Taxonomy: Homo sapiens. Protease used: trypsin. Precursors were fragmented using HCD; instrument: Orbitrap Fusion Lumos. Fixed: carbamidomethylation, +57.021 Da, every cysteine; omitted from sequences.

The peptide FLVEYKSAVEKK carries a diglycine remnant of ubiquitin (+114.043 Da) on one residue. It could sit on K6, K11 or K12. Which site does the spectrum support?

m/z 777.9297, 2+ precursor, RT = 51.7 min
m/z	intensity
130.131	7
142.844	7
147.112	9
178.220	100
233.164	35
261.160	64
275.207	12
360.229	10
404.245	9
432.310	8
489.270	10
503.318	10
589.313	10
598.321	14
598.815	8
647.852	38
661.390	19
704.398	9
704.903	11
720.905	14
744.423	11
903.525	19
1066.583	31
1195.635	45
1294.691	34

Checked against y(2)+ at 275.207, y(4)+ at 503.318 and y(6)+ at 661.390: K6 fits, no fit for K11. The observation of y(2)+ at 275.207, y(4)+ at 503.318 and y(6)+ at 661.390 is consistent with K6 and inconsistent with K12. The position is K6, as in FLVEYK[+114.0429]SAVEKK.

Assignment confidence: firm
Fragment ions:
- y(1)+, 147.112
- y(2)+, 275.207
- y(3)+, 404.245
- y(4)+, 503.318
- y(6)+, 661.390
- y(7)+, 903.525
- y(8)+, 1066.583
- y(9)+, 1195.635
- y(9)++, 598.321
- y(10)+, 1294.691
- y(10)++, 647.852
- y(11)++, 704.398
- b(2)+, 261.160
- b(3)+, 360.229
- b(4)+, 489.270
- y(9)-H2O++, 589.313
- a(2)+, 233.164
- y(11)++ iso1, 704.903